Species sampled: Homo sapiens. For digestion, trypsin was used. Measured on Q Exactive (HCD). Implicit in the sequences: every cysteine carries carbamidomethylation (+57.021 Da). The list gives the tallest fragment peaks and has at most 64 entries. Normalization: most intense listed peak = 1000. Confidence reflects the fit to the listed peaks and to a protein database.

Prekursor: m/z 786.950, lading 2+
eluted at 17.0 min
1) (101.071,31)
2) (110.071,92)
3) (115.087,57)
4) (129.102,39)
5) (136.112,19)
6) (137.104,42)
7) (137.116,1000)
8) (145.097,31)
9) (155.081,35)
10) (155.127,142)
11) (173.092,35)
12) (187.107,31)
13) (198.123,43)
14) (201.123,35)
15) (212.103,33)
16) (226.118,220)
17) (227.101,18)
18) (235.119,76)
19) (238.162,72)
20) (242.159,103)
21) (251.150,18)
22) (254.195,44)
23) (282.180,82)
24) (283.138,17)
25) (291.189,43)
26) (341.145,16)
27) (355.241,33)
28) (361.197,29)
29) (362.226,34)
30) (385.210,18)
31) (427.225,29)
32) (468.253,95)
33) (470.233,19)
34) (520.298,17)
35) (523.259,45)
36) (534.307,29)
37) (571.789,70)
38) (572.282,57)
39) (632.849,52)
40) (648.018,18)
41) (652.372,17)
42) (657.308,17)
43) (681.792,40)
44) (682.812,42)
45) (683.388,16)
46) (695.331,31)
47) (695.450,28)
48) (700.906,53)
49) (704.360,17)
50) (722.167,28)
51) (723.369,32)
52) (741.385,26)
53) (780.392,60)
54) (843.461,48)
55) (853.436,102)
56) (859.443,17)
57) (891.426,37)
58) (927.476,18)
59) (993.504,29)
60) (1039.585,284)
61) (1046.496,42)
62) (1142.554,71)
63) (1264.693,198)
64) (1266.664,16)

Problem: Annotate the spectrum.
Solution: 101.071 immonium Q, 137.116 y1-18, 145.097 a2, 155.081 b2-18, 155.127 y1, 173.092 b2, 254.195 y2, 291.189 b3-18, 355.241 y3, 362.226 internal K(+8.01)PQ, 520.298 y10^2, 534.307 b5, 632.849 y12^2, 700.906 y13^2, 843.461 y8, 1039.585 y10, 1264.693 y12

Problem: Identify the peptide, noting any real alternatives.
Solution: {"ATK(+8.01)PQPVNTSSVTVK(+8.01)": "confident, 99%"}

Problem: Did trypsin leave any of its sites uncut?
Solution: No, none.

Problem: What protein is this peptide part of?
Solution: Cytoskeleton-associated protein 2 (CKAP2, Q8WWK9), residues 215 to 229.

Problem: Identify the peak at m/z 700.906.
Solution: Ion: y13^2. m/z: 700.906. Corresponds to the last 13 residues (KPQPVNTSSVTVK), charge 2+.

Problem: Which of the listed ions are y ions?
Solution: y1, y2, y3, y8, y10, y12 and y13.